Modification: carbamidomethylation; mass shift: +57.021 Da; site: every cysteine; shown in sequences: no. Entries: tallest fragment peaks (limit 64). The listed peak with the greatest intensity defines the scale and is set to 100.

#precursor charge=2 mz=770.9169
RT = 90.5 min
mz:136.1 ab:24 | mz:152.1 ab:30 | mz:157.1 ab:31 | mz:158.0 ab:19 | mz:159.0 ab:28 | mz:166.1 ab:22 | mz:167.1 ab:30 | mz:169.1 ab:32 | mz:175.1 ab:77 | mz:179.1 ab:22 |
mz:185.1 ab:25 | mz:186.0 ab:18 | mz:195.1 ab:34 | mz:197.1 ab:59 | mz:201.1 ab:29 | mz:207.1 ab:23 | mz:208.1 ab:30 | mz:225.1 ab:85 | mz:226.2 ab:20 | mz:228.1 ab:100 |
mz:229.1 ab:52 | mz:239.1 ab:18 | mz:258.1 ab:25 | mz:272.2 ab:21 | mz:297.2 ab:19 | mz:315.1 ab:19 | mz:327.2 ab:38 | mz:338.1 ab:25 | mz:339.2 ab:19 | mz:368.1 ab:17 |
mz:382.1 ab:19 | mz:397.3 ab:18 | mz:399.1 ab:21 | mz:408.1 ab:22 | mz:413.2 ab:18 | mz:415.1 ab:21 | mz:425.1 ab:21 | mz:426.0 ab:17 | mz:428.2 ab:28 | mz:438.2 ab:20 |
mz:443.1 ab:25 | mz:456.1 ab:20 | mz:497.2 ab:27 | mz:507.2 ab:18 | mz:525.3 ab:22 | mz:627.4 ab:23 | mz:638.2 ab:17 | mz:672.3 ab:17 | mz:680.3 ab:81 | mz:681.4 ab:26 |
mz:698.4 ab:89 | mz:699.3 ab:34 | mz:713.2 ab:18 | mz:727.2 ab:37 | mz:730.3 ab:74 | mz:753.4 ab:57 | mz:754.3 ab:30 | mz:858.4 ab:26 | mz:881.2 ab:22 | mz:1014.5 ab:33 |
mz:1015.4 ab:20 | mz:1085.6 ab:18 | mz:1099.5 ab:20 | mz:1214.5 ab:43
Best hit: (carb)-ALVEAGVKPCGLGAR 0.70
Observed mass: 1539.819 Da
Assignments:
mz:136.1 ab:24 ? | mz:152.1 ab:30 ? | mz:157.1 ab:31 y1-H2O | mz:158.0 ab:19 ? | mz:159.0 ab:28 ? | mz:166.1 ab:22 ? | mz:167.1 ab:30 ? | mz:169.1 ab:32 ? | mz:175.1 ab:77 y1 | mz:179.1 ab:22 ? |
mz:185.1 ab:25 ? | mz:186.0 ab:18 ? | mz:195.1 ab:34 ? | mz:197.1 ab:59 ? | mz:201.1 ab:29 ? | mz:207.1 ab:23 ? | mz:208.1 ab:30 ? | mz:225.1 ab:85 ? | mz:226.2 ab:20 ? | mz:228.1 ab:100 b2 or y2-H2O |
mz:229.1 ab:52 ? | mz:239.1 ab:18 ? | mz:258.1 ab:25 ? | mz:272.2 ab:21 ? | mz:297.2 ab:19 ? | mz:315.1 ab:19 ? | mz:327.2 ab:38 b3 | mz:338.1 ab:25 ? | mz:339.2 ab:19 ? | mz:368.1 ab:17 ? |
mz:382.1 ab:19 ? | mz:397.3 ab:18 ? | mz:399.1 ab:21 y4-NH3 | mz:408.1 ab:22 ? | mz:413.2 ab:18 ? | mz:415.1 ab:21 ? | mz:425.1 ab:21 ? | mz:426.0 ab:17 ? | mz:428.2 ab:28 a4 | mz:438.2 ab:20 b4-H2O |
mz:443.1 ab:25 ? | mz:456.1 ab:20 b4 | mz:497.2 ab:27 ? | mz:507.2 ab:18 ? | mz:525.3 ab:22 ? | mz:627.4 ab:23 ? | mz:638.2 ab:17 ? | mz:672.3 ab:17 ? | mz:680.3 ab:81 ? | mz:681.4 ab:26 ? |
mz:698.4 ab:89 ? | mz:699.3 ab:34 ? | mz:713.2 ab:18 ? | mz:727.2 ab:37 ? | mz:730.3 ab:74 y7 | mz:753.4 ab:57 ? | mz:754.3 ab:30 ? | mz:858.4 ab:26 y8 | mz:881.2 ab:22 ? | mz:1014.5 ab:33 y10 |
mz:1015.4 ab:20 y10+i | mz:1085.6 ab:18 y11 | mz:1099.5 ab:20 ? | mz:1214.5 ab:43 y12

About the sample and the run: The analysed material came from Escherichia coli. The sample: material: cells. Proteolytic enzyme: trypsin. Mass spectrometer: Orbitrap Fusion Lumos. The fragment scans are low resolution (about ±0.5 m/z).